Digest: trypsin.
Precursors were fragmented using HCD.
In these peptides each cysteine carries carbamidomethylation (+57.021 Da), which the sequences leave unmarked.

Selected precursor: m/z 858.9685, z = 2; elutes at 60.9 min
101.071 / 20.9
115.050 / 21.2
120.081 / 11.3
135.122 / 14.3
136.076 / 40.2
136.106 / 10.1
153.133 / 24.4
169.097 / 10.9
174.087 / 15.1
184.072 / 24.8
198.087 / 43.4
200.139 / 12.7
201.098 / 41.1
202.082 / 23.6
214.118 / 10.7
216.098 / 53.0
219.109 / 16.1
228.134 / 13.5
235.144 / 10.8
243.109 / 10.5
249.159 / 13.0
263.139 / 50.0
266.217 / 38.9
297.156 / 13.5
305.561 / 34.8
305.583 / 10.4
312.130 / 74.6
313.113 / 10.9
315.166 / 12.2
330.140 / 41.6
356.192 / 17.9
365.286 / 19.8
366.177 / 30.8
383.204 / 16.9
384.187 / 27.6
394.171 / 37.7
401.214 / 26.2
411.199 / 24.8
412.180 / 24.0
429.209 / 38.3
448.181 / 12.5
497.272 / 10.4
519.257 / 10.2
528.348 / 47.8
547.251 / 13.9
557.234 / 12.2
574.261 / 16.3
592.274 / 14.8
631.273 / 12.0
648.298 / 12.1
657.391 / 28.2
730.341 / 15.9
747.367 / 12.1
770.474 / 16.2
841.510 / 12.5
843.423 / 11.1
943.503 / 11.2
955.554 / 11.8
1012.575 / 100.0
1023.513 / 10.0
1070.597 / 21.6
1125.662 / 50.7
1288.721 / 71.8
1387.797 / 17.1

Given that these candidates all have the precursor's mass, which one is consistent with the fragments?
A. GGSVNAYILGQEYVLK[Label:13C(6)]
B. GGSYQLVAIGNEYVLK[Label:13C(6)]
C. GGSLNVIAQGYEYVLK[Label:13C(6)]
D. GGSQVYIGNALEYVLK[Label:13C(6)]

Candidate D. Matched ions (b and y): 8 for A, 8 for B, 10 for C and 17 for D.

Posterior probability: 0.99
Annotation: imm Q at 101.07, b2 at 115.05, y1-H2O at 135.12, imm Y at 136.08, y1-NH3 at 136.11, y1 at 153.13, a3 at 174.09, b3-H2O at 184.07, internal SQ-H2O at 198.09, internal QV-CO at 200.14, b3 at 202.08, internal SQ at 216.10, internal QV at 228.13, internal VY-CO at 235.14, internal GNA at 243.11, internal VY at 263.14, y2 at 266.22, internal SQV-H2O at 297.16, b4-H2O at 312.13, b4-NH3 at 313.11, internal SQV at 315.17, b4 at 330.14, internal IGNA at 356.19, y3 at 365.29, a5 at 401.21, b5-H2O at 411.20, b5-NH3 at 412.18, b5 at 429.21, y4 at 528.35, b6-H2O at 574.26, b6 at 592.27, y5 at 657.39, y6 at 770.47, y7 at 841.51, y8 at 955.55, y9 at 1012.58, y10 at 1125.66, y11 at 1288.72, y12 at 1387.80